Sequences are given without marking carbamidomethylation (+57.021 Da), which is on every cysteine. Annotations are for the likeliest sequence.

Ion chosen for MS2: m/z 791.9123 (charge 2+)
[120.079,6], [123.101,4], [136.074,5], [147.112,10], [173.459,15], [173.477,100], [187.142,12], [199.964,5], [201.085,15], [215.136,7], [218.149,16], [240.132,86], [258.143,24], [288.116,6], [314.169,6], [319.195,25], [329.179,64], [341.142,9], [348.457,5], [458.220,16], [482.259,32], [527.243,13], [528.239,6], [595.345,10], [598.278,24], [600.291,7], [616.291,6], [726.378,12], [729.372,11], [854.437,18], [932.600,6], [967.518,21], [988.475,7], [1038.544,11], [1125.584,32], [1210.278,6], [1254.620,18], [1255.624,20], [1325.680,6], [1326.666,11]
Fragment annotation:
ion	m/z
y1 +K	147.112
y2 +A	218.149
y3 +T	319.195
y4 +Y	482.259
y5 +L	595.345
y6 +M	726.378
y7 +Q	854.437
y8 +L	967.518
y9 +A	1038.544
y10 +S	1125.584
y11 +E	1254.620
y12 +A	1325.680
b2 +[Carbamyl]-TL	258.143
b3 +A	329.179
b4 +E	458.220
b6 +SA	616.291
b7 +L	729.372
b9 +QM	988.475
b2-H2O	240.132
b5-H2O	527.243
b6-H2O	598.278
int. AE	201.085
int. AES	288.116
int. LAE	314.169
imm. Y	136.074
y11 13C	1255.624
Proposed peptide: [Carbamyl]-TLAESALQMLYTAK (prob. 0.90)
Mass error: +1.8 ppm
Explained intensity: 72%
Backbone bonds with an ion: 12 of 13
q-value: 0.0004
Observed mass: 1581.810 Da
Order not fixed by the main ion series: T1-L2

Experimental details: The analysed material came from Labeo rohita. The sample: material: intestine tissue; treatment: vehicle (PBS injection); time: 48 hours post infection. enzyme=trypsin. The instrument in this experiment was Orbitrap Fusion; ions were fragmented by HCD.